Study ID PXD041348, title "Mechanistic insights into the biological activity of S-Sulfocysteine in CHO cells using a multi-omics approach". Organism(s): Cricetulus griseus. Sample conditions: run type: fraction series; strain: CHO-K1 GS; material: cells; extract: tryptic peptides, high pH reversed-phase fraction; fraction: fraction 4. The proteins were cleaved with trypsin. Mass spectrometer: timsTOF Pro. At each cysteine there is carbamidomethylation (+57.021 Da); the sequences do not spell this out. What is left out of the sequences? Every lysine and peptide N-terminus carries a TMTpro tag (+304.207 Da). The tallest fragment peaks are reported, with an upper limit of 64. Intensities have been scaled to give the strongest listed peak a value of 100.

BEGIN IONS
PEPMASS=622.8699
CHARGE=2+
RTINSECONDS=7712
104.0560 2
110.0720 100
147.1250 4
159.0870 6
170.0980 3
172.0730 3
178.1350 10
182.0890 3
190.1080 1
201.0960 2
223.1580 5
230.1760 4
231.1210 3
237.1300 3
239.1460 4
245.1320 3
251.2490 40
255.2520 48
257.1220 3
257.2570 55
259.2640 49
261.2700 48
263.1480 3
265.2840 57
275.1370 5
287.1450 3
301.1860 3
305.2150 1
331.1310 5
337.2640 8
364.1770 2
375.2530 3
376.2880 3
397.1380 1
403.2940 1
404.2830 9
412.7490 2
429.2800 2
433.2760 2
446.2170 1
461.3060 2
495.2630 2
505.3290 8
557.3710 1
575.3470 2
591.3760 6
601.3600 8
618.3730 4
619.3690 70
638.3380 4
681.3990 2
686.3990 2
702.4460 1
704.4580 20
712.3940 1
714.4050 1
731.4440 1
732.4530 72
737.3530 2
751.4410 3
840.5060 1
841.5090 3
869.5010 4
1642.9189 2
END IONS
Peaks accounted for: [(404.28, "b1 +V"), (505.33, "b2 +T"), (619.37, "b3 +N"), (732.45, "b4 +L"), (869.50, "b5 +H"), (245.13, "y2-18"), (601.36, "b3-18"), (376.29, "a1"), (591.38, "a3"), (704.46, "a4"), (110.07, "imm H"), (305.22, "intact tag")]
Candidate: VTNLHLML (85%)
Modifications: only the fixed ones
Elemental formula: C50[13C]7H98N12[15N]2O14S
Calculated mass: 1243.7283 Da
Error: -2.5 ppm
Cleavages seen: 5 of 7
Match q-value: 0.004
Specificity: one end was not made by the enzyme
Order not shown by the fragments: L6-L8